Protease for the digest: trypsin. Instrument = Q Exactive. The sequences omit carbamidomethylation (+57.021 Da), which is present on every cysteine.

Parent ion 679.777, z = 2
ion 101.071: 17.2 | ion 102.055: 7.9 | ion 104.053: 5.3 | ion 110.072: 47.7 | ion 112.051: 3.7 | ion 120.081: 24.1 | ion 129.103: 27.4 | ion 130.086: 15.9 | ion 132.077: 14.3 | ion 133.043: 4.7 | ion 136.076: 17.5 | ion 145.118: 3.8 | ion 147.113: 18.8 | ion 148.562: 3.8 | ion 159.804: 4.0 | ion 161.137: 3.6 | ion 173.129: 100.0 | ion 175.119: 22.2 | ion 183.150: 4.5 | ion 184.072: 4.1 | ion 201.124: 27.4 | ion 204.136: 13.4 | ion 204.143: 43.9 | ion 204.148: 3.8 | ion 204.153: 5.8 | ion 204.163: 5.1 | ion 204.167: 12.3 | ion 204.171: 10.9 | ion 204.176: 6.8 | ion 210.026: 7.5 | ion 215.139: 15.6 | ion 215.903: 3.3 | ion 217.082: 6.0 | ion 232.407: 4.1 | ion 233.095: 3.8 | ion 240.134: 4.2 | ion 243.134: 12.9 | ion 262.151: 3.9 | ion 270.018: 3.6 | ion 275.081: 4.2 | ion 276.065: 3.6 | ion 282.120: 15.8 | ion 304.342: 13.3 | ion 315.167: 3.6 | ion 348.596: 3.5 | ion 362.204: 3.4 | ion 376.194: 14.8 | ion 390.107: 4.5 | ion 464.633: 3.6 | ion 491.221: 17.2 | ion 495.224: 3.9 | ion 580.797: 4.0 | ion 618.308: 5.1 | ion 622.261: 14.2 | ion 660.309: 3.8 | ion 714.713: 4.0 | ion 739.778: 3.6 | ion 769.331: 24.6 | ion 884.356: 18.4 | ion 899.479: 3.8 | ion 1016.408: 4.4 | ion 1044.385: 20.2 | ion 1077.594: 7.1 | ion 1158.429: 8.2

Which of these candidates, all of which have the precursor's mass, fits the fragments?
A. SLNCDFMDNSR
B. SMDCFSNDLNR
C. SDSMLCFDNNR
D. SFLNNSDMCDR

Answer: A

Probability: 0.99
Explained peaks: Imm-M 104.053, Imm-F 120.081, Imm-C(cam) 133.043, a2 173.129, y1 175.119, b2 201.124, y2 262.151, int(NC) 275.081, int(CD) 276.065, b3 315.167, y3 376.194, int(NCD) 390.107, y4 491.221, y5 622.261, y6 769.331, y7 884.356, y8 1044.385, y9 1158.429